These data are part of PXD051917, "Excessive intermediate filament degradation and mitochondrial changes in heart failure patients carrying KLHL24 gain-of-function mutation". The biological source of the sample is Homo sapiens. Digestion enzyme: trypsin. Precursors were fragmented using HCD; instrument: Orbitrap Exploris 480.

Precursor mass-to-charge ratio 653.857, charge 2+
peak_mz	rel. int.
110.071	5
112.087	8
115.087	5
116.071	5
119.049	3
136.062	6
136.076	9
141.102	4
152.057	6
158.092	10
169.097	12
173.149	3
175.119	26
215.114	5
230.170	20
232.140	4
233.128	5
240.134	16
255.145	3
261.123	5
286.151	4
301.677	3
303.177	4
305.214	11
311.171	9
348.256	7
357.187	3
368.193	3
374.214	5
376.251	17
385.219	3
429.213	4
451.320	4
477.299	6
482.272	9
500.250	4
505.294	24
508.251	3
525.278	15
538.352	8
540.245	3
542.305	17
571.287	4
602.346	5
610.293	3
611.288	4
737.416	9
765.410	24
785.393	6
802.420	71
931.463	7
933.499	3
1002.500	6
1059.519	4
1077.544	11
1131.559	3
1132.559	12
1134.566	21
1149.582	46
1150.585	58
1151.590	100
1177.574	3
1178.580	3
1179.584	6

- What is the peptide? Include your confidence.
  - (tmtpro)-AEPYPAAAGR [firm]

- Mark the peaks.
  imm R-NH3 (112.09) | imm Y (136.08) | y(1)-NH3 (158.09) | y(1) (175.12) | y(2)-NH3 (215.11) | y(2) (232.14) | PAA internal (240.13) | y(3)-NH3 (286.15) | y(3) (303.18) | whole tag (305.21) | PAAA internal (311.17) | a(1) (348.26) | y(4)-NH3 (357.19) | PAAAG internal (368.19) | y(4) (374.21) | b(1) (376.25) | PYPA internal (429.21) | a(2) (477.30) | PYPAA internal (500.25) | b(2) (505.29) | y(6)-NH3 (525.28) | y(6) (542.31) | PYPAAA internal (571.29) | b(3) (602.35) | a(4) (737.42) | b(4) (765.41) | y(8)-NH3 (785.39) | y(8) (802.42) | y(9) (931.46) | b(6) (933.50)

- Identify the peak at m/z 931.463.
  m/z 931.463 corresponds to y(9), i.e. the last 9 residues (EPYPAAAGR), charge 1+.

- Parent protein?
  Nuclear receptor subfamily 2 group F member 6 (NR2F6, P10588), residues 176 to 185.

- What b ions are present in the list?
  b1, b2, b3, b4 and b6.